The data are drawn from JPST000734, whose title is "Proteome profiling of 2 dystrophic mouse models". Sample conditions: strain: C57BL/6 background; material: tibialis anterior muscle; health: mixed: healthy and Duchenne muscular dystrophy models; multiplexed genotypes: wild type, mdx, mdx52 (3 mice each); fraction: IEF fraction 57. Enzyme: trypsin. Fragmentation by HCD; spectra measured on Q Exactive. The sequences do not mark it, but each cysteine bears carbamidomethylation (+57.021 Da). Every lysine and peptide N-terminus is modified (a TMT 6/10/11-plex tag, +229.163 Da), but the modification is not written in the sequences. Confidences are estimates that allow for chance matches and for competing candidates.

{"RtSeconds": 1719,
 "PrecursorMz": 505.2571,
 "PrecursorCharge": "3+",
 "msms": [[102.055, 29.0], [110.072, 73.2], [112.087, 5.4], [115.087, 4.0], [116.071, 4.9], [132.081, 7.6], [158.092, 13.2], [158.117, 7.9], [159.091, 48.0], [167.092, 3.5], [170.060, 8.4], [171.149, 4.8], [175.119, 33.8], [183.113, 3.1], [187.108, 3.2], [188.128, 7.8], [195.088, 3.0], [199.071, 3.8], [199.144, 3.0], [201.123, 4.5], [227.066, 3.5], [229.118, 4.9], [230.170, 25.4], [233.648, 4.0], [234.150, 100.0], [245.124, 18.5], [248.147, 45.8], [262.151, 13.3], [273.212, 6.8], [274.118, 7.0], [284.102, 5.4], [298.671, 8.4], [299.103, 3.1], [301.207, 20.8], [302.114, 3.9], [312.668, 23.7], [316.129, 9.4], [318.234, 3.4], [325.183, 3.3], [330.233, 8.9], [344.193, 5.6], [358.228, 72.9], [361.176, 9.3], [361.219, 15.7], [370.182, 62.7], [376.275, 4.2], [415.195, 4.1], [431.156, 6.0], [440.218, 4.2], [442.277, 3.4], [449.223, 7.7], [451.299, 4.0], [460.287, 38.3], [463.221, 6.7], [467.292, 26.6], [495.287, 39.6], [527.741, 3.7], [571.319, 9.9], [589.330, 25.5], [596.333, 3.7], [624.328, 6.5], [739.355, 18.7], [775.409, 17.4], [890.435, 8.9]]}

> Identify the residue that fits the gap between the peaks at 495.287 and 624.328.
Gap: 129.041 | Match: glutamate (E) | Residue mass: 129.043

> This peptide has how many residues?
11 residues in total.

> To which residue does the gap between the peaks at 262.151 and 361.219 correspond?
Delta = 99.068; match: valine (V) (residue mass 99.068).

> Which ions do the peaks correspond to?
y1 +R = 175.12 | y2 +S = 262.15 | y3 +V = 361.22 | y4 +V = 460.29 | y5 +E = 589.33 | y6 +W = 775.41 | y7 +D = 890.44 | b1 +A = 301.21 | b2 +G = 358.23 | b3 +H = 495.29 | b3^2 = 248.15 | b4 +E = 624.33 | b4^2 = 312.67 | b5 +D = 739.36 | b5^2 = 370.18 | b6^2 +W = 463.22 | b7^2 +E = 527.74 | y1-NH3 = 158.09 | y2-NH3 = 245.12 | y3-NH3 = 344.19 | y4-H2O = 442.28 | y5-H2O = 571.32 | b5-H2O^2 = 361.18 | a1 = 273.21 | a2 = 330.23 | a3 = 467.29 | a4 = 596.33 | int. GH-CO = 167.09 | int. VV-CO = 171.15 | int. VS = 187.11 | int. GH = 195.09 | int. VV = 199.14 | int. EV-CO = 201.12 | int. EV = 229.12 | int. DW-CO = 274.12 | int. DW = 302.11 | int. WE = 316.13 | int. WEV = 415.20 | int. EDW = 431.16 | E immonium = 102.06 | H immonium = 110.07 | R-NH3 immonium = 112.09 | W immonium = 159.09 | cleaved tag = 230.17

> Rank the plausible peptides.
AGHEDWEVVSR [confident, 99%]

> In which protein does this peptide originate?
Starch-binding domain-containing protein 1 (Stbd1, Q8C7E7), residues 183 to 193.